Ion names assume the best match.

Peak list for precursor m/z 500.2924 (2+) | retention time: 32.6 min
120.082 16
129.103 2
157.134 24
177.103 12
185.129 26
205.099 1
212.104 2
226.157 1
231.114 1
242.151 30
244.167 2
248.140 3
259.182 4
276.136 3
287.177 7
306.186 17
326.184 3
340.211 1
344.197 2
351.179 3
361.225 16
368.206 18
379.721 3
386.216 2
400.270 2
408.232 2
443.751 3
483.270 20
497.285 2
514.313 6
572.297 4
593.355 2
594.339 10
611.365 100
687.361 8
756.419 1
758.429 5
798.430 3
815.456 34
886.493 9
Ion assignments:
244.167 y(2)
400.270 y(3)
514.313 y(4)
611.365 y(5)
306.186 y(5)++
758.429 y(6)
379.721 y(6)++
815.456 y(7)
408.232 y(7)++
886.493 y(8)
443.751 y(8)++
185.129 b(2)
242.151 b(3)
756.419 b(7)
129.103 y(1)-H2O
226.157 y(2)-H2O
497.285 y(4)-NH3
594.339 y(5)-NH3
798.430 y(7)-NH3
157.134 a(2)
177.103 internal GF-CO
205.099 internal GF
212.104 internal PN
276.136 internal AGF
368.206 internal PNR
120.082 Imm-F
Interpretation: LAGFPNRPK, probability 99%
Mass error: +4.1 ppm; Matched intensity: 81%; Cleavages seen: 7 of 8; Protein: Ceramide kinase-like protein (CERKL, Q49MI3); Protein's organism: Homo sapiens; Neutral mass: 998.570 Da

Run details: The sample was taken from Homo sapiens. Acquired with HCD fragmentation.